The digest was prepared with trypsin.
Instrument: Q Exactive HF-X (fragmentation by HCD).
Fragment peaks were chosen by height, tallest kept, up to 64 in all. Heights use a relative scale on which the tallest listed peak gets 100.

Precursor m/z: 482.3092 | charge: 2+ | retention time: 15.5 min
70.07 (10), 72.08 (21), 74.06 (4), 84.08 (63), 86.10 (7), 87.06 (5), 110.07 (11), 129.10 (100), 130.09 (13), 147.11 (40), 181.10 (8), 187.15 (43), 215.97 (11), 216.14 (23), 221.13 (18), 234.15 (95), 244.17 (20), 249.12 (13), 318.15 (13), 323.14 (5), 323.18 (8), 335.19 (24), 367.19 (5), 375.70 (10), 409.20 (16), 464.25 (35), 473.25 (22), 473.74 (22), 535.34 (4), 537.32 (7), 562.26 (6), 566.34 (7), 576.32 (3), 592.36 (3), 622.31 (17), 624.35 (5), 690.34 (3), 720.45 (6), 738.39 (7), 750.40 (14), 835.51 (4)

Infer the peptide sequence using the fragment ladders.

The precursor has m/z 482.3092 and charge 2+, which gives a neutral mass of 962.604 Da.

y series, read from the C-terminus, beginning at water plus a proton (19.018):
y1 147.11: +128.09 = K
y2 244.17: +97.06 = P
y? 566.34: +322.17 = a gap that this step does not resolve
y? 835.51: +269.17 = tentatively L/I + R, order unknown
From: last y ion; to: whole peptide (MH+); difference: 128.10 = K

b series from the N-terminal end, starting value H+ (1.007):
b? 535.34: +534.33 = a gap that this step does not resolve
b? 592.36: +57.02 = G
b? 720.45: +128.09 = K
Gap between the last b ion and the whole peptide (MH+, less water): 225.15 = tentatively K + P, order unknown

From b 535.34, y 566.34 and the neutral mass: 137.06 = H

Result: K<gap 269.17>HGKPK, incomplete where a mass is shown.

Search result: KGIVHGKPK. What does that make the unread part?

269.17 Da is GIV, whose residues add up to 269.174.
Its calculated mass is 962.603 Da, and the precursor gives 962.604.

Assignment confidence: very high
Ion assignments:
70.07  immonium P
72.08  immonium V
84.08  immonium K-NH3
86.10  immonium L/I
110.07  immonium H
129.10  y1-H2O
130.09  y1-NH3
147.11  y1
244.17  y2
535.34  b5
566.34  y5
592.36  b6
720.45  b7
835.51  y8